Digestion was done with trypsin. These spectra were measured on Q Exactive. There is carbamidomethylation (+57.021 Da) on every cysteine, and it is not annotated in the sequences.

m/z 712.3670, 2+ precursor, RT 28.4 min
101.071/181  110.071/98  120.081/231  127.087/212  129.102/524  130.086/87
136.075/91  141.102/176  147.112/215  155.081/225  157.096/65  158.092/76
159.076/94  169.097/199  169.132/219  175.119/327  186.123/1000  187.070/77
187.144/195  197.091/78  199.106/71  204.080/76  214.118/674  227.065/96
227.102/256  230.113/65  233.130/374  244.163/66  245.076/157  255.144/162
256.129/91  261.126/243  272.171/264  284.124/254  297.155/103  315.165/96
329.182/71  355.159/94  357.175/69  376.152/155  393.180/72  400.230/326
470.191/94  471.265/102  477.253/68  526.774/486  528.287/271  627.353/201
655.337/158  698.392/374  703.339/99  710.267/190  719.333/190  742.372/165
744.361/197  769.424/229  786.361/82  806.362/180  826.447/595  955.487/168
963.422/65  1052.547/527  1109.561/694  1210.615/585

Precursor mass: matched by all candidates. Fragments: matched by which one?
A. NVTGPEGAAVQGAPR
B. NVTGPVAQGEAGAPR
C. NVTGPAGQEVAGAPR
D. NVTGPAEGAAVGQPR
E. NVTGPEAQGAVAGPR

A (NVTGPEGAAVQGAPR).

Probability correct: 0.99
Identified fragments: [(101.071, "immonium Q"), (127.087, "internal GP-CO"), (141.102, "internal AP-CO"), (155.081, "internal GP"), (158.092, "y1-NH3"), (159.076, "internal TG"), (169.097, "internal AP"), (175.119, "y1"), (186.123, "a2"), (187.070, "internal EG"), (197.091, "b2-NH3"), (199.106, "internal PE-CO"), (214.118, "b2"), (227.102, "internal PE"), (255.144, "y2-NH3"), (256.129, "internal TGP"), (272.171, "y2"), (284.124, "internal GPE"), (297.155, "b3-H2O"), (315.165, "b3"), (355.159, "b4-NH3"), (400.230, "y4"), (526.774, "y11^2"), (528.287, "y5"), (627.353, "y6"), (655.337, "y14^2"), (698.392, "y7"), (769.424, "y8"), (826.447, "y9"), (955.487, "y10"), (1052.547, "y11"), (1109.561, "y12"), (1210.615, "y13")]